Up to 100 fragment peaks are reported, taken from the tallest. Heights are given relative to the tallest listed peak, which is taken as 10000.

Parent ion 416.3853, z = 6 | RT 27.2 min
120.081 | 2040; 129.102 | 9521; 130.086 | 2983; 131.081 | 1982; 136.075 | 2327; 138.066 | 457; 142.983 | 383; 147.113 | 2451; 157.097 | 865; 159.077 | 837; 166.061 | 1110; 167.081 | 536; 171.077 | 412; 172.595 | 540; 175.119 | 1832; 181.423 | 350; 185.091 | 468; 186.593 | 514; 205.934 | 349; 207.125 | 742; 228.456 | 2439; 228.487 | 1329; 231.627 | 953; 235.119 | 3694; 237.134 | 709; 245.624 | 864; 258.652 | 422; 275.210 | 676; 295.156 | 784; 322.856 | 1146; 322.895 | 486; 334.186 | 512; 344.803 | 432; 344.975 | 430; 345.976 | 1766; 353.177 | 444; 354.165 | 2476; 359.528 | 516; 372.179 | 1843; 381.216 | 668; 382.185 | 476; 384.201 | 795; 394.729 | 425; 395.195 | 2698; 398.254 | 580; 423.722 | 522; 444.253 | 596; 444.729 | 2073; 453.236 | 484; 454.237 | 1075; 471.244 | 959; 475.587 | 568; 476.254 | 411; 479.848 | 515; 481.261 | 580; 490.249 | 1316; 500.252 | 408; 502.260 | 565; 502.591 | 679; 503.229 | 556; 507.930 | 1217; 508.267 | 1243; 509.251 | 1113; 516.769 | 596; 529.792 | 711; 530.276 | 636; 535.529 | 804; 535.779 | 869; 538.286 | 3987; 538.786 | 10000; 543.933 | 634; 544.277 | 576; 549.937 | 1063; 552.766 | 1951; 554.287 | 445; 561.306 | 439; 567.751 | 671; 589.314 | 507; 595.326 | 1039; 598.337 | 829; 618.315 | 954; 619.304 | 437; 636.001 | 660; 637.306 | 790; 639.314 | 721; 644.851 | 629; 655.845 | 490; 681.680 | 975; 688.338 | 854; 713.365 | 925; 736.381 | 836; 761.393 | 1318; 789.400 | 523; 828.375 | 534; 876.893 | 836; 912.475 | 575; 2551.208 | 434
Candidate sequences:
#1 VPSAPHFVHPNDHANREAELKK - good, 90%
Modifications: none | Calculated monoisotopic mass: 2492.2673 Da | Protein: Guanine nucleotide-binding protein-like 3-like protein (GNL3L, Q9NVN8) | Residues: 40-61
Explained peaks: 120.081 (immonium F), 129.102 (y1-H2O), 130.086 (y1-NH3), 147.113 (y1), 275.210 (y2), 295.156 (b6++), 475.587 (y12+++), 507.930 (y13+++), 508.267 (y13+++ 13C), 529.792 (y9++), 589.314 (b6), 598.337 (y10++), 655.845 (y11++), 736.381 (b7), 761.393 (y13++)

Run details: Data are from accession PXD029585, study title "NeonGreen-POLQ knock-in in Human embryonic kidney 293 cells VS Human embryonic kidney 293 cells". This one is from Homo sapiens. Sample details: strain: HEK-293T; material: nuclear extract; extract: mNeonGreen-Trap immunoprecipitation. The digesting enzyme was trypsin. Note that the data were acquired on Orbitrap Exploris 480 with HCD fragmentation.